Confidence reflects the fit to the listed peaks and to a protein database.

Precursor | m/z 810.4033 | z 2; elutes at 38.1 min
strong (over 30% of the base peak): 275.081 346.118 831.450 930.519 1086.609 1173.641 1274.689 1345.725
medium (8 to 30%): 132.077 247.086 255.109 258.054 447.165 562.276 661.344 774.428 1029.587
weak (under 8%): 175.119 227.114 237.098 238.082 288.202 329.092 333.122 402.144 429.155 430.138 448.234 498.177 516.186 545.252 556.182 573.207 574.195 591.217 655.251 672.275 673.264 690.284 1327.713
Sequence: NC[Carbamidomethyl]ATSGVVGLVNC[Carbamidomethyl]LR
Certainty: very strong, 99%
PTMs: carbamidomethylation on C2 and carbamidomethylation on C13 | Molecular formula: C65H114N22O22S2 | Protein match: Fatty acid synthase (FASN, P49327) | Position in protein: 1447-1461 | Protein's organism: Homo sapiens | Order not fixed by the main ion series: N1-C2
Assignments: 175.119: y1, 288.202: y2, 448.234: y3, 562.276: y4, 661.344: y5, 774.428: y6, 831.450: y7, 930.519: y8, 1029.587: y9, 1086.609: y10, 1173.641: y11, 1274.689: y12, 1345.725: y13, 275.081: b2, 346.118: b3, 447.165: b4, 591.217: b6, 690.284: b7, 545.252: y4-17, 1327.713: y13-18, 258.054: b2-17, 329.092: b3-17, 429.155: b4-18, 430.138: b4-17, 516.186: b5-18, 573.207: b6-18, 574.195: b6-17, 672.275: b7-18, 673.264: b7-17, 247.086: a2, 333.122: int C[Carbamidomethyl]AT

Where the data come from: Derived from Homo sapiens. The sample: run type: fraction series; strain: Hep3B; material: cells; health: hepatocellular carcinoma; method: Q Exactive, data-dependent LC-MS/MS; fraction: fraction 14. Peptide fragmentation: HCD.